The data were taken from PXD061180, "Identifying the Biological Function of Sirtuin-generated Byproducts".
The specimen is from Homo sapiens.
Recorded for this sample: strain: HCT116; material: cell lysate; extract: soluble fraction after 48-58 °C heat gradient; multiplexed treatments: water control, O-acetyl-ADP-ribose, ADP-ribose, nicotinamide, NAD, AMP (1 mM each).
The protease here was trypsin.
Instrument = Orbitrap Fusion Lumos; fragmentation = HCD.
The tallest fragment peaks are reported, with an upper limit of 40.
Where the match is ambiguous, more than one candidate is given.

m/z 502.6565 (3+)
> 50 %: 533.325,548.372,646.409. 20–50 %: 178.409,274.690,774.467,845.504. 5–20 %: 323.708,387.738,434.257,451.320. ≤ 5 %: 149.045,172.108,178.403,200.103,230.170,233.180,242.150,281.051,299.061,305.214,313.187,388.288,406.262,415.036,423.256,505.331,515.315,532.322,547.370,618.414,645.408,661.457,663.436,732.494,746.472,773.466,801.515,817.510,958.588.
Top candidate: (tmtpro)-EVIQALPK(tmtpro)
Probability: 0.99
Modifications: a TMTpro tag on the N-terminus and a TMTpro tag on K8
Calculated mass: 1504.9474 Da
Precursor mass error: +0.2 ppm
Intensity explained: 84%
Protein match: Symplekin (SYMPK, Q92797)
Stretches of unproven order: none
Interpreted peaks:
451.320 → y1 +K(tmtpro)
548.372 → y2 +P
274.690 → y2²⁺
661.457 → y3 +L
732.494 → y4 +A
434.257 → b1 +(tmtpro)-E
533.325 → b2 +V
646.409 → b3 +I
774.467 → b4 +Q
845.504 → b5 +A
958.588 → b6 +L
515.315 → b2-H2O
406.262 → a1
505.331 → a2
618.414 → a3
746.472 → a4
817.510 → a5
172.108 → int. QA-CO
200.103 → int. QA
242.150 → int. IQ
313.187 → int. IQA
305.214 → cleaved tag